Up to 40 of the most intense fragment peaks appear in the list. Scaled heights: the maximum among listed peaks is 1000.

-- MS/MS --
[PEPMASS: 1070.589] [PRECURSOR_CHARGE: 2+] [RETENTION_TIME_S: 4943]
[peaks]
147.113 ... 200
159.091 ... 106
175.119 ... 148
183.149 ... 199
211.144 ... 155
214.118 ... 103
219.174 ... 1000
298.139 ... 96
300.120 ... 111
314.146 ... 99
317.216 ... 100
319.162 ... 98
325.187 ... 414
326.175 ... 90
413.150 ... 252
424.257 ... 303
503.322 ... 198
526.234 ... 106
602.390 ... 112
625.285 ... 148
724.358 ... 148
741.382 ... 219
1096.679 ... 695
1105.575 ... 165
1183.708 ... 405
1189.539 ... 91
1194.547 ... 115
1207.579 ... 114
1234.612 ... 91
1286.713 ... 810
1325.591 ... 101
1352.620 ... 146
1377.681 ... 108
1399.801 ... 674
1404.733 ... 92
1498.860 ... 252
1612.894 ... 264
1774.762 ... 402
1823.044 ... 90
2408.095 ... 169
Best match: DTTPLNVLCSPGIQVVSVGIK
Confidence: 99%
Calculated mass: 2139.1609 Da; Share of listed intensity explained: 61%; Taxon: Homo sapiens; Residues whose order the peaks leave open: D1-T3, P4-L5, P11-V15, S17-V18, G19-I20
Assignments: 1286.713 [y13] | 1096.679 [y11] | 1399.801 [y14] | 325.187 [PLN internal] | 1183.708 [y12] | 424.257 [PLNV internal] | 1612.894 [y16] | 1498.860 [y15] | 741.382 [b7] | 147.113 [y1] | 183.149 [PL-CO internal] | 503.322 [y5] | 211.144 [PL internal] | 625.285 [b6-NH3] | 724.358 [b7-NH3] | 602.390 [y6] | 300.120 [b3-H2O] | 214.118 [NV internal] | 317.216 [y3] | 1823.044 [y18]

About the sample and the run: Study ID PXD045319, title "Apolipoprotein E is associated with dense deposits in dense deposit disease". Derived from Homo sapiens. Protease for the digest: trypsin.